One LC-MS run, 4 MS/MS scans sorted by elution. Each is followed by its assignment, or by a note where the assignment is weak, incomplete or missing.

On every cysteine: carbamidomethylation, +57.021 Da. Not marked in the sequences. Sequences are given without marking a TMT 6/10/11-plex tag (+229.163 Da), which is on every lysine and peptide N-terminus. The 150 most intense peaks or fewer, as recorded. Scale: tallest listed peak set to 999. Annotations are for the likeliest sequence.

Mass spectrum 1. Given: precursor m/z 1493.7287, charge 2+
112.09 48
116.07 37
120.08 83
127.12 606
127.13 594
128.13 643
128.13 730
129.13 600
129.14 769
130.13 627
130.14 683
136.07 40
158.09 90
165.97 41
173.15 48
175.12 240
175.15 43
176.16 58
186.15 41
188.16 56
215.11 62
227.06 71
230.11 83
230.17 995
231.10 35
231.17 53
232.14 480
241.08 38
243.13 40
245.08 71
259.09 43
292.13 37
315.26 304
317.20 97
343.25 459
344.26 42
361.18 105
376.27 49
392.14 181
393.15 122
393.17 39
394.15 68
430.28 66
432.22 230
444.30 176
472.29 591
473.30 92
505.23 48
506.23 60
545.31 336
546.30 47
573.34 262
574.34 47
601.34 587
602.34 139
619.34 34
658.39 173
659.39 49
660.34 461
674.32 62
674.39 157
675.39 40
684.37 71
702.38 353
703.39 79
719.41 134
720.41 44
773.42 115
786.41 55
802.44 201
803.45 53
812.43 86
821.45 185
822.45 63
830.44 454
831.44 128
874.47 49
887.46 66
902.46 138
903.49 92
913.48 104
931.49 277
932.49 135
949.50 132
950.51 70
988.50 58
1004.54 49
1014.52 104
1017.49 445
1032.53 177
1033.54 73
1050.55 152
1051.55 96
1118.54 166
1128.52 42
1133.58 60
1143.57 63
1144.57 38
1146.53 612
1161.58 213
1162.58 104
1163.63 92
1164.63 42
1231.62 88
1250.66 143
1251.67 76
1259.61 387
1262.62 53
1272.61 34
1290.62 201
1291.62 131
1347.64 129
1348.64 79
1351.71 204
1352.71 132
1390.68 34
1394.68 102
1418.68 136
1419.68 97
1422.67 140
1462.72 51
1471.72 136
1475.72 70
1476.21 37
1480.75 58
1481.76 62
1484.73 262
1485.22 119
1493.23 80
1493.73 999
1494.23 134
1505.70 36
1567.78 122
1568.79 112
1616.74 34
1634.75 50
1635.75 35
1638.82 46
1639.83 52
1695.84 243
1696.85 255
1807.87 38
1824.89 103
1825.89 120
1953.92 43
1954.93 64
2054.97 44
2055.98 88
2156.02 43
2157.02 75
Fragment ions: 175.12 = y1 +R, 232.14 = y2 +G, 361.18 = y3 +E, 432.22 = y4 +A, 545.31 = y5 +L, 658.39 = y6 +L, 821.45 = y7 +Y, 949.50 = y8 +Q, 1050.55 = y9 +T, 1163.63 = y10 +L, 1250.66 = y11 +S, 1351.71 = y12 +T, 1480.75 = y13 +E, 1567.78 = y14 +S, 1638.82 = y15 +A, 1695.84 = y16 +G, 1824.89 = y17 +E, 1953.92 = y18 +E, 2054.97 = y19 +T, 2156.02 = y20 +T, 343.25 = b1 +L, 472.29 = b2 +E, 601.34 = b3 +E, 702.38 = b4 +T, 830.44 = b5 +Q, 931.49 = b6 +T, 1032.53 = b7 +T, 1161.58 = b8 +E, 1290.62 = b9 +E, 1347.64 = b10 +G, 1418.68 = b11 +A, 1505.70 = b12 +S, 1634.75 = b13 +E, 158.09 = y1-NH3, 215.11 = y2-NH3, 1807.87 = y17-NH3, 684.37 = b4-H2O, 812.43 = b5-H2O, 913.48 = b6-H2O, 1014.52 = b7-H2O, 1143.57 = b8-H2O, 1272.61 = b9-H2O, 1616.74 = b13-H2O, 315.26 = a1, 444.30 = a2, 573.34 = a3, 674.39 = a4, 802.44 = a5, 903.49 = a6, 1004.54 = a7, 1133.58 = a8, 1262.62 = a9, 1390.68 = a11, 1484.73 = precursor-NH3^2+, 1493.23 = precursor^2+, 230.11 = internal-TQ, 231.10 = internal-ET, 241.08 = internal-EE-H2O, 259.09 = internal-EE, 292.13 = internal-QY, 393.17 = internal-TQY, 112.09 = immonium R-NH3, 136.07 = immonium Y, 230.17 = tag ion, 127.12 = tag reporter, 127.13 = tag reporter, 128.13 = tag reporter, 128.13 = tag reporter, 129.13 = tag reporter, 129.14 = tag reporter, 130.13 = tag reporter, 130.14 = tag reporter, 231.17 = tag ion isotope, 344.26 = b1 isotope, 473.30 = b2 isotope, 546.30 = y5 isotope, 574.34 = a3 isotope, 602.34 = b3 isotope, 659.39 = y6 isotope, 675.39 = a4 isotope, 703.39 = b4 isotope, 803.45 = a5 isotope, 822.45 = y7 isotope, 831.44 = b5 isotope, 932.49 = b6 isotope, 950.51 = y8 isotope, 1033.54 = b7 isotope, 1051.55 = y9 isotope, 1144.57 = b8-H2O isotope, 1162.58 = b8 isotope, 1164.63 = y10 isotope, 1251.67 = y11 isotope, 1291.62 = b9 isotope, 1348.64 = b10 isotope, 1352.71 = y12 isotope, 1419.68 = b11 isotope, 1481.76 = y13 isotope, 1485.22 = precursor-NH3^2+ isotope, 1493.73 = precursor^2+ isotope, 1494.23 = precursor^2+ 2nd isotope, 1568.79 = y14 isotope, 1635.75 = b13 isotope, 1639.83 = y15 isotope, 1696.85 = y16 isotope, 1825.89 = y17 isotope, 1954.93 = y18 isotope, 2055.98 = y19 isotope, 2157.02 = y20 isotope
Ranked matches:
* LEETQTTEEGASETSLTQYLLAEGR selected as M+1, 99%
Molecular formula: C123[13C]4H206N31[15N]O50
Theoretical neutral mass: 2984.4665 Da

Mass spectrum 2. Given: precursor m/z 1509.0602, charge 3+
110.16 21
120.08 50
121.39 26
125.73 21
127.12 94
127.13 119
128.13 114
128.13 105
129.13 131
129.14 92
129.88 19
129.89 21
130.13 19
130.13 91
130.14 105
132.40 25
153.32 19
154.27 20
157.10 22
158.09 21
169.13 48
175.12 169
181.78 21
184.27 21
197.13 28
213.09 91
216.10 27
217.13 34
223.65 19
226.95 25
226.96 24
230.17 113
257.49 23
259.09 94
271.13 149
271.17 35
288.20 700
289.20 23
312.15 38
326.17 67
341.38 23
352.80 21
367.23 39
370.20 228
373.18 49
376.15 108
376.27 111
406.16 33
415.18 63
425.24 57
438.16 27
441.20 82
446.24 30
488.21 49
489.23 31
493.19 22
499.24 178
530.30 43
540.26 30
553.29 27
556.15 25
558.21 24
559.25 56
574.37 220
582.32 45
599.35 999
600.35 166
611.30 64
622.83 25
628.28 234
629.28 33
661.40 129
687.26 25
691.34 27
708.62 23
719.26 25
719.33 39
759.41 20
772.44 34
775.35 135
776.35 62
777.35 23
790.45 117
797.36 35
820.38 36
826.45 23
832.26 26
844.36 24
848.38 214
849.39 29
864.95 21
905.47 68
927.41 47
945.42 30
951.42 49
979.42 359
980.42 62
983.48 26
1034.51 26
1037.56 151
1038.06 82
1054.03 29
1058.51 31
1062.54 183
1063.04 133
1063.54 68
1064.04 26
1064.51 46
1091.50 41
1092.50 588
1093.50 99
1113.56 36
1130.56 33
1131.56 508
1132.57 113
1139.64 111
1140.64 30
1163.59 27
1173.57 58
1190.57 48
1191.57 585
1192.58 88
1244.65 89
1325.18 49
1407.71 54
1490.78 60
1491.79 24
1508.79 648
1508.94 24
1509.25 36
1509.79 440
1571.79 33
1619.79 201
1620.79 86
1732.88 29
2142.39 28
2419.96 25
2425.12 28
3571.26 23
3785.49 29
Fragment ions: 376.27 = y1 +K, 574.37 = y3 +PT, 661.40 = y4 +S, 790.45 = y5 +E, 905.47 = y6 +D, 1034.51 = y7 +E, 1131.56 = y8 +P, 1244.65 = y9 +L, 622.83 = y9^2+, 1407.71 = y10 +Y, 1619.79 = y12 +PD, 1732.88 = y13 +L, 446.24 = b2 +SE, 719.33 = b5 +SGE, 848.38 = b6 +E, 979.42 = b7 +M, 1092.50 = b8 +L, 1191.57 = b9 +V, 772.44 = y5-H2O, 1113.56 = y8-H2O, 1173.57 = b9-H2O, 691.34 = a5, 820.38 = a6, 951.42 = a7, 1064.51 = a8, 326.17 = internal-PVE, 376.15 = internal-PDY, 415.18 = internal-ESPT, 425.24 = internal-PVEV, 489.23 = internal-LPDY, 120.08 = immonium F, 230.17 = tag ion, 127.12 = tag reporter, 127.13 = tag reporter, 128.13 = tag reporter, 128.13 = tag reporter, 129.13 = tag reporter, 129.14 = tag reporter, 130.13 = tag reporter, 130.13 = tag reporter, 130.14 = tag reporter, 849.39 = b6 isotope, 980.42 = b7 isotope, 1093.50 = b8 isotope, 1132.57 = y8 isotope, 1192.58 = b9 isotope, 1620.79 = y12 isotope
Ranked matches:
* SESGEEMLVP[+15.9949]FQDAPVEVEENTELPDYLPEDESPTK selected as M+1, 45%
* SESGEEMLVPFQDAP[+15.9949]VEVEENTELPDYLPEDESPTK selected as M+1, 45%
The doubt is over which residue is modified.

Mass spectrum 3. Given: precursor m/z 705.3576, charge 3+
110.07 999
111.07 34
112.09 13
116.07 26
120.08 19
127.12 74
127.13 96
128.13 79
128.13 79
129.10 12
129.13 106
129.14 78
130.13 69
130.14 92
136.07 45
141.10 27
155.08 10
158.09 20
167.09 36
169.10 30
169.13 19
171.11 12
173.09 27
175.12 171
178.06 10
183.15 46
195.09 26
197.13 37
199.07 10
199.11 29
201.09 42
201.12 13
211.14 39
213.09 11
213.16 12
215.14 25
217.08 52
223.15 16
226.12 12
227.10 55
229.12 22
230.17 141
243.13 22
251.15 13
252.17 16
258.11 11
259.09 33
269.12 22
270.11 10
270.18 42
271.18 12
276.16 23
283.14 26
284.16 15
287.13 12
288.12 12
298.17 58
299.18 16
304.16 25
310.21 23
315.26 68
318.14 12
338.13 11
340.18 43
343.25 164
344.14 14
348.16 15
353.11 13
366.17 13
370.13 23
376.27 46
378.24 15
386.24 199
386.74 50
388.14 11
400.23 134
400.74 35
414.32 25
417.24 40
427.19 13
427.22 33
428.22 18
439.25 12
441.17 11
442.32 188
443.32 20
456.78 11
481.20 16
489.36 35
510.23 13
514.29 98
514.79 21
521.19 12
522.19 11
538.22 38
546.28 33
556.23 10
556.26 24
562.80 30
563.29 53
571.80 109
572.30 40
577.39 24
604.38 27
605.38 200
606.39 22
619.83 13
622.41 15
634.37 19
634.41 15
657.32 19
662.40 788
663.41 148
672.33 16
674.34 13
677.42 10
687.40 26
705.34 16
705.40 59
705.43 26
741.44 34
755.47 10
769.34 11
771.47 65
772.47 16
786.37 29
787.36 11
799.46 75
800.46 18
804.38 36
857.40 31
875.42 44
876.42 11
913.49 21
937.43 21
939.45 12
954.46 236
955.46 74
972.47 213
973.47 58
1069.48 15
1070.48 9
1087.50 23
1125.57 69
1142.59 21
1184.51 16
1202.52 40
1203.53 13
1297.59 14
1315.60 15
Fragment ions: nothing assigned
Ranked matches: unidentified

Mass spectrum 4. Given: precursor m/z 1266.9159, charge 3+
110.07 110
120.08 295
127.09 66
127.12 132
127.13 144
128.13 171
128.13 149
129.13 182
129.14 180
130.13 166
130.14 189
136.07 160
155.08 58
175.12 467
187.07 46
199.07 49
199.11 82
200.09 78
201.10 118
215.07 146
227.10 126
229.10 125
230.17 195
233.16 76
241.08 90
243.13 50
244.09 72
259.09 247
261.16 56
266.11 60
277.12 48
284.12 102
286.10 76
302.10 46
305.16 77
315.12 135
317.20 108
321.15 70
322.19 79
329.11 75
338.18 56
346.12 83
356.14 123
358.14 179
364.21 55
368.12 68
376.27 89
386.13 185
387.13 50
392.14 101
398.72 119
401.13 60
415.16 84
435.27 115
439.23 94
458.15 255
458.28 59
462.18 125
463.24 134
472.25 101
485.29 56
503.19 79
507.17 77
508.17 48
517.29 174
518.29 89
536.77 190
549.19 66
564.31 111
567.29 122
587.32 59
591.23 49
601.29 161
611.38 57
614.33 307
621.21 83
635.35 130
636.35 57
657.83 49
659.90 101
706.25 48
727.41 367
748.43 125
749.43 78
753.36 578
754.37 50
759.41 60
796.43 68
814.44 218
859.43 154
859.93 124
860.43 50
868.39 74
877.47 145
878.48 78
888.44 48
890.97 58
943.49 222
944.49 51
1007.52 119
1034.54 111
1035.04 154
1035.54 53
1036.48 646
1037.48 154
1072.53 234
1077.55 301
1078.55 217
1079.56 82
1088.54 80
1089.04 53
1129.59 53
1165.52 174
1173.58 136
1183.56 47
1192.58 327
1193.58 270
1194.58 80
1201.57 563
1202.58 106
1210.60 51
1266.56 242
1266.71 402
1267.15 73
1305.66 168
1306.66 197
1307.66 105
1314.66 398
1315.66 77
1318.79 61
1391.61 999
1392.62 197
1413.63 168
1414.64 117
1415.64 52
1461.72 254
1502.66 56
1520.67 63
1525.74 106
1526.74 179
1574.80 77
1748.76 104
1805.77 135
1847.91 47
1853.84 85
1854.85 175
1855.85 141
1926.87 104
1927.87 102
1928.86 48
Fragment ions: 175.12 = y1 +R, 338.18 = y2 +Y, 439.23 = y3 +T, 567.29 = y4 +Q, 753.36 = y5 +W, 868.39 = y6 +D, 1036.48 = y8 +PA, 1165.52 = y9 +E, 1391.61 = y11 +PE, 1520.67 = y12 +E, 317.20 = b1 +S, 485.29 = b3 +PA, 614.33 = b4 +E, 727.41 = b5 +L, 814.44 = b6 +S, 943.49 = b7 +E, 1072.53 = b8 +E, 1201.57 = b9 +E, 1314.66 = b10 +L, 1461.72 = b11 +F, 1574.80 = b12 +L, 1847.91 = b15 +SAD, 321.15 = y2-NH3, 1502.66 = y12-H2O, 796.43 = b6-H2O, 1183.56 = b9-H2O, 1173.58 = a9, 127.09 = internal-GP-CO, 155.08 = internal-GP, 187.07 = internal-AD, 199.11 = internal-EP-CO, 227.10 = internal-EP, 233.16 = internal-LF-CO, 241.08 = internal-EE-H2O, 243.13 = internal-EL, 259.09 = internal-EE, 261.16 = internal-LF, 266.11 = internal-EGP-H2O, 284.12 = internal-EGP, 302.10 = internal-DEG, 346.12 = internal-SEE, 356.14 = internal-EPE, 120.08 = immonium F, 136.07 = immonium Y, 230.17 = tag ion, 127.12 = tag reporter, 127.13 = tag reporter, 128.13 = tag reporter, 128.13 = tag reporter, 129.13 = tag reporter, 129.14 = tag reporter, 130.13 = tag reporter, 130.14 = tag reporter, 754.37 = y5 isotope, 944.49 = b7 isotope, 1037.48 = y8 isotope, 1202.58 = b9 isotope, 1315.66 = b10 isotope, 1392.62 = y11 isotope
Ranked matches:
* SPAELSEEELFLSADEGPM[+15.9949]EPEEPADWQTYR selected as M+1, 65%
* SPAELSEEELFLSADEGP[+15.9949]MEPEEPADWQTYR selected as M+1, 25%
The doubt is over which residue is modified.

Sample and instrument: Proteins were digested with trypsin. Fragmentation used: HCD.